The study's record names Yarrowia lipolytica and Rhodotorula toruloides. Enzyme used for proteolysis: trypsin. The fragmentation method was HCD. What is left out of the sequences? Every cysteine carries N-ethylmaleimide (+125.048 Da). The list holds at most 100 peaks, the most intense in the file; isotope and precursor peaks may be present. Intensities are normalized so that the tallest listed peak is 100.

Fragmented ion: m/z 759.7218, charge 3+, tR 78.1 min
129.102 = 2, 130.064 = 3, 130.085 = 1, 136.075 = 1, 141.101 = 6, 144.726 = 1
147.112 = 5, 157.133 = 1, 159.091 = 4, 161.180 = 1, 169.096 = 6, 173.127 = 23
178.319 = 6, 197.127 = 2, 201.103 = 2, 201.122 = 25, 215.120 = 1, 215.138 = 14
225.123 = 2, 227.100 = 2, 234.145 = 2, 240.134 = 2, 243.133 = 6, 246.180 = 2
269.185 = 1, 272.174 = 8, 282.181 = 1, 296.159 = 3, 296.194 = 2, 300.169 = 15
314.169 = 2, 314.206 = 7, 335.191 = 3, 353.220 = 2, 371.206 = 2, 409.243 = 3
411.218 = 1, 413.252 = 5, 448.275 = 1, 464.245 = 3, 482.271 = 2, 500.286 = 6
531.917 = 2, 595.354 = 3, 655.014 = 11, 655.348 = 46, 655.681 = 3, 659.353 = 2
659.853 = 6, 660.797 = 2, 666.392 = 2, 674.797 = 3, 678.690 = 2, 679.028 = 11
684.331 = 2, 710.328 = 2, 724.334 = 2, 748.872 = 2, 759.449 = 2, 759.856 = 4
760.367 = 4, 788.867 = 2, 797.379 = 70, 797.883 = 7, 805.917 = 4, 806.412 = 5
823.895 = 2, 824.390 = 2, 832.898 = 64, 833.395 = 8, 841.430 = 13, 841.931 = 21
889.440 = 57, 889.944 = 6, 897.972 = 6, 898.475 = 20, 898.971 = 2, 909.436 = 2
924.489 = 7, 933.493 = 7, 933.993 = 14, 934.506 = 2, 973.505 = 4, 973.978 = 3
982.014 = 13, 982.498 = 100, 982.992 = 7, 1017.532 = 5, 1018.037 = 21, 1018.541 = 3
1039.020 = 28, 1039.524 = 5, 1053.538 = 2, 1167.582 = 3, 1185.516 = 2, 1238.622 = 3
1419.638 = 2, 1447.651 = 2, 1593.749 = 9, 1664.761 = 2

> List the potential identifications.
1. TVIWLAPEEANEPFRDYVK (firm, 99%)

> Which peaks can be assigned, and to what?
129.102 y1-H2O, 130.085 y1-NH3, 136.075 imm(Y), 141.101 int AP-CO, 147.112 y1, 159.091 imm(W), 169.096 int AP, 173.127 a2, 201.122 b2, 227.100 int PE, 246.180 y2, 272.174 int IW-CO, 282.181 int LAP, 296.194 b3-H2O, 300.169 int IW, 314.206 b3, 371.206 int WLA, 409.243 y3, 413.252 int IWL, 482.271 b4-H2O, 500.286 b4, 595.354 b5-H2O, 666.392 b6-H2O, 684.331 y11++, 788.867 y13-NH3++, 797.379 y13++, 797.883 y13++ iso1, 823.895 y14-H2O++, 824.390 y14-H2O++ iso1, 832.898 y14++, 833.395 y14++ iso1, 889.440 y15++, 889.944 y15++ iso1, 924.489 y7, 1039.020 y17++, 1039.524 y17++ iso1, 1053.538 y8, 1167.582 y9, 1238.622 y10, 1593.749 y13

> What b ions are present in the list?
b2, b3 and b4.

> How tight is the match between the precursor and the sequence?
Theoretical m/z = 759.7232, thus error = -1.8 ppm.

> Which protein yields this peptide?
Putative tyrosine-protein phosphatase OCA1 (AAT19DRAFT_10238, A0A2T0A046, Rhodotorula toruloides), residues 114 to 132; number of other genes with the same peptide: 1.